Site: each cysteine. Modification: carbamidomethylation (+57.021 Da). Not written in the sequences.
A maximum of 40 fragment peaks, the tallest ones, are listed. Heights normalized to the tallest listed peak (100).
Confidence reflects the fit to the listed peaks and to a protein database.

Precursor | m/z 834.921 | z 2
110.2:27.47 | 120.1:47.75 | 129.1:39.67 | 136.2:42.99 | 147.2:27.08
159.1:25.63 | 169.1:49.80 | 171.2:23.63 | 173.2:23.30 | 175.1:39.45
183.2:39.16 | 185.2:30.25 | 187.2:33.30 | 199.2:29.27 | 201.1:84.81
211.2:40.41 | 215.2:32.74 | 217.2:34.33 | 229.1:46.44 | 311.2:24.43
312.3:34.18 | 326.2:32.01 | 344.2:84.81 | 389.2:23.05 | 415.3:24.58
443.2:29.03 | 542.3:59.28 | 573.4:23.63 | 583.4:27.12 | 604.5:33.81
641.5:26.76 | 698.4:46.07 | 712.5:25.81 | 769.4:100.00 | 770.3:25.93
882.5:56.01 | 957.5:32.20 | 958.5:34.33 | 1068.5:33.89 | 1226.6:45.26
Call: [Acetyl]-SVDVGTWIAGVGYRF
Conf.: medium, 70%
Neutral mass: 1667.827 Da
Annotated peaks: 769.4 is y_7+; 201.1 is a_2+; 344.2 is b_3+; 542.3 is y_4+; 882.5 is y_8+; 120.1 is Imm-F; 229.1 is b_2+; 698.4 is y_6+; 1226.6 is y_11+; 136.2 is Imm-Y; 211.2 is b_2-H2O+; 1068.5 is y_9+; 326.2 is b_3-H2O+; 443.2 is b_4+; 583.4 is b_6-H2O+; 641.5 is y_5+; 770.3 is y_7+ M+1; 159.1 is Imm-W; 415.3 is a_4+; 573.4 is a_6+

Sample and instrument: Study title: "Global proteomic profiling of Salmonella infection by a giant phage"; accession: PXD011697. The sample was taken from Salmonella phage SPN3US. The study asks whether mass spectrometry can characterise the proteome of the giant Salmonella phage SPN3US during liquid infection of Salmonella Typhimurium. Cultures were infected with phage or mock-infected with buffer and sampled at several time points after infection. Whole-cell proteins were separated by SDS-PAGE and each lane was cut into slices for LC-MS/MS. The sample: material: cells; medium: M9CA medium with glucose. The proteins underwent trypsin digestion. The experiment used Orbitrap Fusion Lumos as its mass spectrometer. The fragment scans are low resolution (about ±0.5 m/z).